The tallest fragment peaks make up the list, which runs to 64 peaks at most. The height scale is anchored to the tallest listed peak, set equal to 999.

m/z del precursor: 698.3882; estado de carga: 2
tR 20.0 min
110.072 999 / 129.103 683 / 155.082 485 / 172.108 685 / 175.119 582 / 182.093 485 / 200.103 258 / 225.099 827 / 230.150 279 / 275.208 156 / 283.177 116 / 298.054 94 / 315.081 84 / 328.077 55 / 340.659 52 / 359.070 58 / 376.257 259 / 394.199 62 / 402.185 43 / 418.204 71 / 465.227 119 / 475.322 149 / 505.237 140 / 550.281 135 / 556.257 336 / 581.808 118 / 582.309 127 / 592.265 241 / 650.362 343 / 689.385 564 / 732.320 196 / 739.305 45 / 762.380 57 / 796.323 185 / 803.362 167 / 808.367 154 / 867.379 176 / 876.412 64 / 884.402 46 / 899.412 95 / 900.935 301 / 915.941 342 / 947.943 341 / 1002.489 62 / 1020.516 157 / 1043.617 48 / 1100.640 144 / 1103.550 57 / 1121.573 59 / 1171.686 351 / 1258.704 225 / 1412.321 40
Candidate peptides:
#1 HSAGGGNVQIVTKK: almost certain
Calculated mass: 1394.7630 Da; Backbone bonds with an ion: 9 of 13; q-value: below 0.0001
Ions assigned:
110.072,immonium H
225.099,b2
129.103,y1-H2O
689.385,parent-H2O^2
1171.686,y12
376.257,y3
1258.704,y13
1020.516,b11
275.208,y2
808.367,b9
475.322,y4
1100.640,y11
1121.573,b12
1103.550,b12-H2O
340.659,b8^2
1043.617,y10

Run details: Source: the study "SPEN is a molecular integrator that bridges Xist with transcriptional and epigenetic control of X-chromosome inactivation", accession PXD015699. The sample derives from Mus musculus. Experimental condition: material: nuclear extract; extract: GFP-trap immunoprecipitate. The digestion used trypsin. Acquired on Q Exactive HF-X with HCD.